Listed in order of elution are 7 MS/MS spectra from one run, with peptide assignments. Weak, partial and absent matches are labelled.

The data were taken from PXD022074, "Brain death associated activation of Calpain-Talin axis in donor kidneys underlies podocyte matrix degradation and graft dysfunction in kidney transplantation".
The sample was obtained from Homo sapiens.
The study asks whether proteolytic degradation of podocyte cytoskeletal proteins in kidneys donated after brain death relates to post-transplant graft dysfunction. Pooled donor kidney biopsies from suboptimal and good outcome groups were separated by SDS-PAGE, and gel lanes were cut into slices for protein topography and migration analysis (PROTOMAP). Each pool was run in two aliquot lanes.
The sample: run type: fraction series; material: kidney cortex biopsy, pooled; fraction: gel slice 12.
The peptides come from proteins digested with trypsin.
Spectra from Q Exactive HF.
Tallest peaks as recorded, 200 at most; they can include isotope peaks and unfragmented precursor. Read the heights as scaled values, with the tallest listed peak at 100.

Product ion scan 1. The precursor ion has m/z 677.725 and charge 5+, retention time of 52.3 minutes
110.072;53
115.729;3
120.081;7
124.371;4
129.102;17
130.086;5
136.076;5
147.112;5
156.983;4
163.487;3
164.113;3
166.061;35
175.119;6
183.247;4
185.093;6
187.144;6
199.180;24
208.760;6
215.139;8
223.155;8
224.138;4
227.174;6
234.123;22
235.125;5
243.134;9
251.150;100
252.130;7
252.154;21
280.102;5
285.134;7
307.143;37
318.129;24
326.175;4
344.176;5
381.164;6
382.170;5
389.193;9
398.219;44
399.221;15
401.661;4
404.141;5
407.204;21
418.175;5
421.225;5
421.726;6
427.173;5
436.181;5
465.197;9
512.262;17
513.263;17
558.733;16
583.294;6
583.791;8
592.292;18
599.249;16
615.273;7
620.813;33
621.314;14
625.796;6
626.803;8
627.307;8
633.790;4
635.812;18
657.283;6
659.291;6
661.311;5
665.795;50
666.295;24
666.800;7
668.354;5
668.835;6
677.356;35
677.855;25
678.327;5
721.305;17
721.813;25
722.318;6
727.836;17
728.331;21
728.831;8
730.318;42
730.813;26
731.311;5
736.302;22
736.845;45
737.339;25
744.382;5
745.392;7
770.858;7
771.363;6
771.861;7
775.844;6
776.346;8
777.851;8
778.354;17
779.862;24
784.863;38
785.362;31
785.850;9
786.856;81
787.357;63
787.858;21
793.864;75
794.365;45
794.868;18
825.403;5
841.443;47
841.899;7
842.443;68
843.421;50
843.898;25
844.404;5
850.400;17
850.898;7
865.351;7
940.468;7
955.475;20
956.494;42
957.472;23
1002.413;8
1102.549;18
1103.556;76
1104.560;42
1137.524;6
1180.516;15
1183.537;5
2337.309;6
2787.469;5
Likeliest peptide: [Acetyl]-LNHPVTHVDQSSDNIIIETLNHEHYEC[Carbamidomethyl]K
P(correct): 85%
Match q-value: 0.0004 | Taxon: Homo sapiens
Labelled peaks: 147.112 is y1; 307.143 is y2; 436.181 is y3; 599.249 is y4; 736.302 is y5; 865.351 is y6; 1002.413 is y7; 558.733 is y8++; 615.273 is y9++; 665.795 is y10++; 730.318 is y11++; 786.856 is y12++; 407.204 is b3; 841.443 is b7; 421.225 is b7++; 592.292 is b10++; 635.812 is b11++; 736.845 is b13++; 793.864 is b14++; 850.400 is b15++; 129.102 is y1-H2O; 130.086 is y1-NH3; 418.175 is y3-H2O; 657.283 is y10-NH3++; 721.305 is y11-H2O++; 721.813 is y11-NH3++; 777.851 is y12-H2O++; 778.354 is y12-NH3++; 252.130 is b2-H2O; 389.193 is b3-H2O; 344.176 is b6-NH3++; 583.294 is b10-H2O++; 583.791 is b10-NH3++; 626.803 is b11-H2O++; 727.836 is b13-H2O++; 728.331 is b13-NH3++; 784.863 is b14-H2O++; 841.899 is b15-NH3++; 187.144 is internal-TL-CO; 199.180 is internal-II-CO; 215.139 is internal-TL; 227.174 is internal-II; 243.134 is internal-IE; 404.141 is internal-SSDN; 110.072 is imm. H; 136.076 is imm. Y; 627.307 is b11-H2O++ 13C; 666.295 is y10++ 13C; 666.800 is y10++ 13C2; 722.318 is y11-NH3++ 13C; 728.831 is b13-NH3++ 13C; 730.813 is y11++ 13C; 731.311 is y11++ 13C2; 785.362 is b14-H2O++ 13C; 787.357 is y12++ 13C; 787.858 is y12++ 13C2; 794.365 is b14++ 13C; 794.868 is b14++ 13C2; 850.898 is b15++ 13C

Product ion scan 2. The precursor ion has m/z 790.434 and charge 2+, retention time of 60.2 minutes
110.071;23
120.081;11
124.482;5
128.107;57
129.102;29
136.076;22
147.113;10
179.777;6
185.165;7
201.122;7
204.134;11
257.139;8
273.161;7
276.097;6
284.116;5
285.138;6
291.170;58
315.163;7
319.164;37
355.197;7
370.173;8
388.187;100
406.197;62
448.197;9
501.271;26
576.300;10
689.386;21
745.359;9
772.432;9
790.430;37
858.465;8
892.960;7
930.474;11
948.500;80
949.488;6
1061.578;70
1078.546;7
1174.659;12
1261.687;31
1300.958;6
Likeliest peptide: [Acetyl]-LYSILGTTLKDEGK
P(correct): 85%
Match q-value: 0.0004 | Taxon: Homo sapiens
Labelled peaks: 147.113 is y1; 204.134 is y2; 448.197 is y4; 576.300 is y5; 948.500 is y9; 1061.578 is y10; 1174.659 is y11; 1261.687 is y12; 319.164 is b2; 406.197 is b3; 689.386 is b6; 129.102 is y1-H2O; 315.163 is y3-H2O; 930.474 is y9-H2O; 388.187 is b3-H2O; 501.271 is b4-H2O; 772.432 is b7-H2O; 128.107 is a1; 291.170 is a2; 790.430 is precursor++; 201.122 is internal-SI; 136.076 is imm. Y

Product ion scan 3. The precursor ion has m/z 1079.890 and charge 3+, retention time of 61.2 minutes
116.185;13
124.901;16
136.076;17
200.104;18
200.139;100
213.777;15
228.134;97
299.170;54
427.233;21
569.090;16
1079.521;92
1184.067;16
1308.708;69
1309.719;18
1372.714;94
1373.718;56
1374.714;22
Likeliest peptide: NIAQIAVVMGSC[Carbamidomethyl]TAGGAYVPAM[Oxidation]ADENIIVRK via the M+2 peak
P(correct): 55%
Labelled peaks: 1372.714 is y12; 228.134 is b2; 299.170 is b3; 427.233 is b4; 200.139 is a2; 200.104 is internal-AQ; 136.076 is imm. Y; 1373.718 is y12 13C; 1374.714 is y12 13C2

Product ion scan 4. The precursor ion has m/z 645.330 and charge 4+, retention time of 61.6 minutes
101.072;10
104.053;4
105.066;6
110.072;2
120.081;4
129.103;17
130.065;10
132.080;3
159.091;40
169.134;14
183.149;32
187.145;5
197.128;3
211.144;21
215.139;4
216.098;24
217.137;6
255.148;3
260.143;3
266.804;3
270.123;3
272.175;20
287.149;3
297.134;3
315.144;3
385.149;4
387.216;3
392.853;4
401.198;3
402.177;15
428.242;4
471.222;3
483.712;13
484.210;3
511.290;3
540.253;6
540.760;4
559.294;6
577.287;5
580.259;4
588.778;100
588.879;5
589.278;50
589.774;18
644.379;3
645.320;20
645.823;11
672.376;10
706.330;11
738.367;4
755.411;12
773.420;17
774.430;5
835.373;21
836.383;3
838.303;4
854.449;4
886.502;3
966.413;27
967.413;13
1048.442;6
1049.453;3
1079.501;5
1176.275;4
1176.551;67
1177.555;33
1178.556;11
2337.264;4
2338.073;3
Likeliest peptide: LMKGEITLSQWIPLMEENC[Carbamidomethyl]RK via the M+2 peak
P(correct): 85%
Could also be: LMKGEITLSQ[Deamidated]WIPLMEENC[Carbamidomethyl]RK via the M+1 peak, 15%
Either deamidation, or the instrument picked a heavier isotope.
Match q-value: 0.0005 | Taxon: Homo sapiens
Labelled peaks (best match): 577.287 is y4; 706.330 is y5; 835.373 is y6; 966.413 is y7; 483.712 is y7++; 1079.501 is y8; 540.253 is y8++; 1176.551 is y9; 588.778 is y9++; 392.853 is y9+++; 738.367 is y11++; 559.294 is b5; 672.376 is b6; 773.420 is b7; 387.216 is b7++; 886.502 is b8; 129.103 is y1-H2O; 580.259 is y9-NH3++; 755.411 is b7-H2O; 217.137 is a2; 644.379 is a6; 183.149 is internal-IP-CO; 187.145 is internal-IT-CO; 197.128 is internal-IT-H2O; 211.144 is internal-IP; 215.139 is internal-IT; 216.098 is internal-SQ; 260.143 is internal-MK; 287.149 is internal-QW-CO; 315.144 is internal-QW; 402.177 is internal-SQW; 101.072 is imm. Q; 104.053 is imm. M; 159.091 is imm. W; 484.210 is y7++ 13C; 540.760 is y8++ 13C; 589.278 is y9++ 13C; 774.430 is b7 13C; 836.383 is y6 13C; 967.413 is y7 13C; 1177.555 is y9 13C; 1178.556 is y9 13C2

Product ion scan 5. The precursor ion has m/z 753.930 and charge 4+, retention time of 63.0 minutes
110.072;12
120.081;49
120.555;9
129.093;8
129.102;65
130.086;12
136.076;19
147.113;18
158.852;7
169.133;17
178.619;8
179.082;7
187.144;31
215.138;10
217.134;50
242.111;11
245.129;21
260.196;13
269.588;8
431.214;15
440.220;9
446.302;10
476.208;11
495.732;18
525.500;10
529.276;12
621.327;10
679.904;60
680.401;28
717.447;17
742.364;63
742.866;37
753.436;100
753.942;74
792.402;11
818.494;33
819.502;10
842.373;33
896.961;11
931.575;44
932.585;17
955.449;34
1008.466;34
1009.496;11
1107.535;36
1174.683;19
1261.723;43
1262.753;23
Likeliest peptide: HLEVLNVSENKLKFPSGSVLTGTLSVLK via the M+3 peak
P(correct): 45%
Could also be: HLEVLNVSEN[Deamidated]KLKFPSGSVLTGTLSVLK via the M+2 peak, 25%; HLEVLN[Deamidated]VSENKLKFPSGSVLTGTLSVLK via the M+2 peak, 20%
Either deamidation, or the instrument picked a heavier isotope.
Taxon: Homo sapiens
Labelled peaks (best match): 147.113 is y1; 260.196 is y2; 446.302 is y4; 717.447 is y7; 818.494 is y8; 931.575 is y9; 1174.683 is y12; 1261.723 is y13; 679.904 is y14++; 129.102 is y1-H2O; 130.086 is y1-NH3; 215.138 is y4-NH3++; 242.111 is internal-PSG; 110.072 is imm. H; 120.081 is imm. F; 680.401 is y14++ 13C; 819.502 is y8 13C; 932.585 is y9 13C

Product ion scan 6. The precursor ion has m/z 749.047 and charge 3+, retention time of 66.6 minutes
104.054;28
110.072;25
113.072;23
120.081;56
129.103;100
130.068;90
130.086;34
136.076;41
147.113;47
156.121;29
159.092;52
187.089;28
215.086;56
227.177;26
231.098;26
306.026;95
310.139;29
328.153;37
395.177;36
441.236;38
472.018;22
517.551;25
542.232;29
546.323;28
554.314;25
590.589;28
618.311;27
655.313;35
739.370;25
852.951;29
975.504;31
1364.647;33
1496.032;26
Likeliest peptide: [Delta:H(2)C(2)]-MGPTELLIEMEDWKGDKVK
P(correct): 40%
Labelled peaks: 147.113 is y1; 546.323 is y5; 618.311 is y10++; 1364.647 is y11; 739.370 is y12++; 215.086 is b2; 542.232 is b5; 655.313 is b6; 129.103 is y1-H2O; 130.086 is y1-NH3; 395.177 is b4-H2O; 130.068 is a1; 187.089 is a2; 227.177 is internal-LL; 231.098 is internal-TE; 310.139 is internal-PTE-H2O; 328.153 is internal-PTE; 441.236 is internal-PTEL; 104.054 is imm. M; 159.092 is imm. W

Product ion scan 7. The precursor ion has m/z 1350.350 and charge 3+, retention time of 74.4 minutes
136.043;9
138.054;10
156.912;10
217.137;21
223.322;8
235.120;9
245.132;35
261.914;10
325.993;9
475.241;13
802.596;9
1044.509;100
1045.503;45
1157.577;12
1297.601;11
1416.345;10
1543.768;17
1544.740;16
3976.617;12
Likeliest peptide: MLLQQDLSSYKFPHLQNC[Carbamidomethyl]VTVGESLLPETLENWR via the M+3 peak
P(correct): 50%
Could also be: MLLQQDLSSYKFPHLQN[Deamidated]C[Carbamidomethyl]VTVGESLLPETLENWR via the M+2 peak, 5%
Either deamidation, or the instrument picked a heavier isotope.
Labelled peaks (best match): 475.241 is y3; 1044.509 is y8; 1157.577 is y9; 1543.768 is y13; 245.132 is b2; 217.137 is a2; 235.120 is internal-PH